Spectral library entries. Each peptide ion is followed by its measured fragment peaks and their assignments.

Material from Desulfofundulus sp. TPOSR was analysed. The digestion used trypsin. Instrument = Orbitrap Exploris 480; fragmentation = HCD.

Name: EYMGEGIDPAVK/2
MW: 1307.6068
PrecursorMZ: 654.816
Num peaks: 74
102.162 1
104.053 8 immonium M
110.072 9
118.504 3
118.607 1
118.616 1
120.082 3
129.093 1
129.103 100 y1-H2O
136.077 3 immonium Y
147.114 2 y1
157.097 1
175.119 6
187.073 1
189.070 1
197.167 3
225.161 1
231.149 1
242.188 13
246.183 1 y2
247.110 3
249.127 1
258.161 1
263.139 1
265.119 13 a2
275.103 1 b2-H2O
276.171 1
277.120 3
288.205 1
293.115 6 b2
304.167 5
318.114 1
371.249 1
389.255 7
402.247 2
405.218 1
406.147 3 b3-H2O
408.164 2
414.273 15 y4
433.210 5
458.784 1
463.163 2 b4-H2O
518.299 1
523.803 1
524.256 6
529.300 3 y5
530.310 6
531.306 2
538.254 7
553.299 1
589.295 3
594.797 2
597.802 28
598.418 2
604.838 2
645.339 2
645.839 4
659.349 10
699.407 8 y7
739.372 1
790.391 20
828.445 2 y8
830.927 1
839.370 6
885.471 11 y9
901.420 2
919.436 26
938.437 8
1016.508 7 y10
1049.485 3
1066.503 90
1075.499 2
1076.517 2
1194.600 3
Confidence: firm, 99%